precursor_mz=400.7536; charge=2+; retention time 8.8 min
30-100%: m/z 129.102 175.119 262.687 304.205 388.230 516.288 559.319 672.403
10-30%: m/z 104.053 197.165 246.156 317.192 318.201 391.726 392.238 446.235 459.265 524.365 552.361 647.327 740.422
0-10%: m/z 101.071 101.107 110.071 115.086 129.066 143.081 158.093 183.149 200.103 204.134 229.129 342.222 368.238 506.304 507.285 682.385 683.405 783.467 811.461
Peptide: KILAEAR (confident)
Chemical formula: C35H65N11O10; Precursor error: +1.3 ppm; Bonds covered: 5 of 6; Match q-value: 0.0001; Protein: Lipoprotein (Amuc_0081, B2ULD7); Protein positions: 148-154; Organism: Akkermansia muciniphila; Order taken from the database: A4-E5
Peak labels: 101.107 -> a1; 158.093 -> y1-NH3; 175.119 -> y1; 229.129 -> y2-NH3; 246.156 -> y2; 392.238 -> p-NH3^2; 446.235 -> y4; 559.319 -> y5; 672.403 -> y6

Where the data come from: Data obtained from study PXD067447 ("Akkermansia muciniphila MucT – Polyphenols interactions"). Sample: Akkermansia muciniphila ATCC BAA-835. Sample details: strain: MucT (ATCC BAA-835); material: cells; medium: basal medium; treatment: vehicle control; time: 21 h. enzyme=trypsin. The peptide ions were fragmented by HCD; the mass spectrometer was Orbitrap Exploris 480.